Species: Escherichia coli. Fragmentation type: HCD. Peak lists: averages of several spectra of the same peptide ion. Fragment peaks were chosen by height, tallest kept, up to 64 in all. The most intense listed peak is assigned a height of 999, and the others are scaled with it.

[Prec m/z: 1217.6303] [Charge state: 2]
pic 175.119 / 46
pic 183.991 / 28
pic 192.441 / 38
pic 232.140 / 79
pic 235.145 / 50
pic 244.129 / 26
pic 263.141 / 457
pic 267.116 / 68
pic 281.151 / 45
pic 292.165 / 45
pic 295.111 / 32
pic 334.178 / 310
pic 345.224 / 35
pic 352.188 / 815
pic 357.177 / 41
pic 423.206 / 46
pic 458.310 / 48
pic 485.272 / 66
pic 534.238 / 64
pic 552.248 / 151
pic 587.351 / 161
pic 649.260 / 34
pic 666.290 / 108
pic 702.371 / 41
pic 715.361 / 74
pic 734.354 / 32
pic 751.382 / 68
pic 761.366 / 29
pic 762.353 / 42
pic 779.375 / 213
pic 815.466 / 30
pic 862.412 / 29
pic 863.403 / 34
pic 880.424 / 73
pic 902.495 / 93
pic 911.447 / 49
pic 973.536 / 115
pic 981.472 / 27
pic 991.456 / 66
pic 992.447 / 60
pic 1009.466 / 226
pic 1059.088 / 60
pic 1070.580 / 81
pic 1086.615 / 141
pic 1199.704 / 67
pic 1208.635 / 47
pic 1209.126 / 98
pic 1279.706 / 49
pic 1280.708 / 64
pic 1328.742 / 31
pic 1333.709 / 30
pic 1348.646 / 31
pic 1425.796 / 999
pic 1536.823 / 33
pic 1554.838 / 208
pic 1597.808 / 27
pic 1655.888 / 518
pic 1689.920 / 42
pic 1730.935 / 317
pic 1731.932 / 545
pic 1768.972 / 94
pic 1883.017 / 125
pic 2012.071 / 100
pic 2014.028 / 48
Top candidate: MYKENITEPEILASLDELIGR, confident
Mods: none | Chemical formula: C107H176N26O36S | Bonds covered: 18 of 20 | Protein match: Sulfite reductase [NADPH] hemoprotein beta-component (cysI, P17846) | Location: 517-537 | Residues whose order the peaks leave open: M1-Y2, L15-D16
Explained peaks: 175.119 is y1, 232.140 is y2, 267.116 is a2, 292.165 is internal-YK, 295.111 is b2, 345.224 is y3, 357.177 is internal-ENI, 423.206 is b3, 458.310 is y4, 485.272 is internal-KENI, 534.238 is b4-18, 552.248 is b4, 587.351 is y5, 649.260 is b5-17, 666.290 is b5, 751.382 is a6, 761.366 is b6-18, 762.353 is b6-17, 779.375 is b6, 815.466 is y7, 862.412 is b7-18, 863.403 is b7-17, 880.424 is b7, 902.495 is y8, 973.536 is y9, 981.472 is a8, 991.456 is b8-18, 992.447 is b8-17, 1009.466 is b8, 1070.580 is y19^2, 1086.615 is y10, 1199.704 is y11, 1208.635 is precursor-18^2, 1209.126 is precursor-17^2, 1328.742 is y12, 1348.646 is b11, 1425.796 is y13, 1536.823 is y14-18, 1554.838 is y14, 1655.888 is y15, 1768.972 is y16, 1883.017 is y17, 2012.071 is y18